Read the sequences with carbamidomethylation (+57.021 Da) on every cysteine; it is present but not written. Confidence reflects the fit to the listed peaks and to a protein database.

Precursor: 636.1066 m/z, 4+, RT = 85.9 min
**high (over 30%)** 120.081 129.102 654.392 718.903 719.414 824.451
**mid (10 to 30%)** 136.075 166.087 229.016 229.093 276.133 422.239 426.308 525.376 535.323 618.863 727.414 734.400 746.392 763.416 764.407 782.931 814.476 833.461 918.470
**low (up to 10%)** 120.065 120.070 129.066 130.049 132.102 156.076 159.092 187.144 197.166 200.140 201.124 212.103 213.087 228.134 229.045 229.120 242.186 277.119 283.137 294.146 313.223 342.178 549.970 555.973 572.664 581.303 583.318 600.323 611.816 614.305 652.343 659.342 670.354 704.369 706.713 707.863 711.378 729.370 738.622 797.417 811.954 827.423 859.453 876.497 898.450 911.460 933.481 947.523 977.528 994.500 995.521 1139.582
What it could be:
#1 KALIVEPSRELAEQTLNNIKQF - 0.99
Mods: none; Formula: C113H189N31O35; Theoretical neutral mass: 2540.3962 Da; Precursor error: +0.4 ppm; Bond coverage: 14 of 21; Organism: Homo sapiens; Precursor neutral mass: 2540.397 Da
Fragment annotation:
  120.081 Imm-F
  166.087 y1
  200.140 b2
  201.124 int(VE-28)
  228.134 int(LN)
  229.093 int(NN)
  229.120 int(VE)
  242.186 int(IK)
  276.133 y2-18
  277.119 y2-17
  294.146 y2
  313.223 b3
  342.178 int(LNN)
  422.239 y3
  426.308 b4
  525.376 b5
  535.323 y4
  555.973 b15^3+
  583.318 int(PSREL)
  618.863 b11^2+
  654.392 b12^2+
  718.903 b13^2+
  746.392 y6-17
  763.416 y6
  782.931 b14^2+
  824.451 b15-18^2+
  833.461 b15^2+
  859.453 y7-17
  876.497 y7
  977.528 y8
  995.521 b18-17^2+

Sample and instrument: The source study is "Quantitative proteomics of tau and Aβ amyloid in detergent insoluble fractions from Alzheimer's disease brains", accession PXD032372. This sample is of Homo sapiens origin. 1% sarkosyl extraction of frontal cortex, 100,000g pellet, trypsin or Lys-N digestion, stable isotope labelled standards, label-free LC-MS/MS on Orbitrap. Recorded for this sample: material: frontal cortex; clinical group: Alzheimer's disease. Protease used: Lys-N. Instrument: Orbitrap Eclipse (fragmentation by HCD).